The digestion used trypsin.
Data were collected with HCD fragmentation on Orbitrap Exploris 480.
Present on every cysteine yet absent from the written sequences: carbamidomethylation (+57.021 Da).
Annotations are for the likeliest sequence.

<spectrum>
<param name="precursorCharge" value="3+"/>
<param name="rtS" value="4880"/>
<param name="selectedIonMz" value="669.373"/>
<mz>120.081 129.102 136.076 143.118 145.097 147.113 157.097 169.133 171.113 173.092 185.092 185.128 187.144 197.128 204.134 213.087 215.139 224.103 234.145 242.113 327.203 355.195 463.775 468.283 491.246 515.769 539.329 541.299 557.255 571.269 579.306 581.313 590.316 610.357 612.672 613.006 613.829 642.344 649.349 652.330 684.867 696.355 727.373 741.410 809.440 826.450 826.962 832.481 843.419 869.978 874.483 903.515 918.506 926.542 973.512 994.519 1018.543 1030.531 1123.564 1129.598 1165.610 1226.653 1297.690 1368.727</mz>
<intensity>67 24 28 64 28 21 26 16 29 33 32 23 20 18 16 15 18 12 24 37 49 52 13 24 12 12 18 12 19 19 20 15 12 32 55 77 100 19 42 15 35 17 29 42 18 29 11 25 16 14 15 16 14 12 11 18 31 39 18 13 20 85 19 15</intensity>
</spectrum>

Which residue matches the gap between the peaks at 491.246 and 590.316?
Measured gap 99.070 versus residue mass 99.068: a match to valine (V).

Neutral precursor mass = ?
From (m/z − 1.00728) × 3 we get 2005.097 Da.

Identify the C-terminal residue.
The residue is lysine (K).

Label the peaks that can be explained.
y1 (147.113), y2 (234.145), y4 (491.246), y5 (590.316), y6 (727.373), y8 (973.512), y9 (1030.531), y9++ (515.769), y10 (1129.598), y11 (1226.653), y11++ (613.829), y12 (1297.690), y12++ (649.349), y13 (1368.727), y13++ (684.867), y14++ (741.410), y17++ (869.978), y18++ (918.506), y18+++ (612.672), b2 (171.113), b4 (355.195), y1-H2O (129.102), y3-H2O++ (173.092), a2 (143.118), a4 (327.203), int(VG) (157.097), int(VP-CO) (169.133), int(PS) (185.092), int(IA) (185.128), int(VP) (197.128), int(PSG-H2O) (224.103), int(PSG) (242.113), int(PSGII) (468.283), immonium F (120.081), y18+++ isotope (613.006)

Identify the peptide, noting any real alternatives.
  AVPSGIIAAPVGFVHVQESK - very high